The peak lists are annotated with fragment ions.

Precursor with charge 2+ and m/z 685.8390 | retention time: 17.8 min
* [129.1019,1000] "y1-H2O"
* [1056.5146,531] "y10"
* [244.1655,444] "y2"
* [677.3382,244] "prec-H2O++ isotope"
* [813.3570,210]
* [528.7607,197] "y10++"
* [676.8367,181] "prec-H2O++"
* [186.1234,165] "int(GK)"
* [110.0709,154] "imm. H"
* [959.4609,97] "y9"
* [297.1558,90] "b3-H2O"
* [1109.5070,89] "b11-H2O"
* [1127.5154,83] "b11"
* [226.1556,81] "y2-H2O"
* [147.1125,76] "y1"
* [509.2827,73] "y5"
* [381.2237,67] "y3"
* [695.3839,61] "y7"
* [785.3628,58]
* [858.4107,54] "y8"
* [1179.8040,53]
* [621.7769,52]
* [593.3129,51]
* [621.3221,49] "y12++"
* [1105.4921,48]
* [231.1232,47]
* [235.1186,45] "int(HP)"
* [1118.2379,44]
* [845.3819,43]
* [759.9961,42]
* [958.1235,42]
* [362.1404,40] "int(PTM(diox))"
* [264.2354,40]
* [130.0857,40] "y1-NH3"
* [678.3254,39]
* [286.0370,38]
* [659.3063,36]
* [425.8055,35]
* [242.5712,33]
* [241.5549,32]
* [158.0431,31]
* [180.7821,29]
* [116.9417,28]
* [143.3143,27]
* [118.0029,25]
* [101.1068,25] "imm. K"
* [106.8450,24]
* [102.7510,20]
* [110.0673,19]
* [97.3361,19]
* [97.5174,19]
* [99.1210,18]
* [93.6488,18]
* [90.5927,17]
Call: EGKPTM(diox)SVGAHPK, 0.90
Elemental formula: C57H95N17O20S | Precursor error: -1.9 ppm | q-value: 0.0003 | Source protein: Thioredoxin (trxA, A0A2G8I7N2) | Location: 136-148 | Organism: Prevotella intermedia

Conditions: Sample source (organism): Prevotella intermedia ATCC 25611 = DSM 20706. The sample: strain: ATCC 25611; medium: brain-heart infusion and tryptic soy broth with hemin, vitamin K and cysteine; time: 24 h growth. The peptides come from proteins digested with trypsin. Which instrument? Orbitrap Fusion Lumos.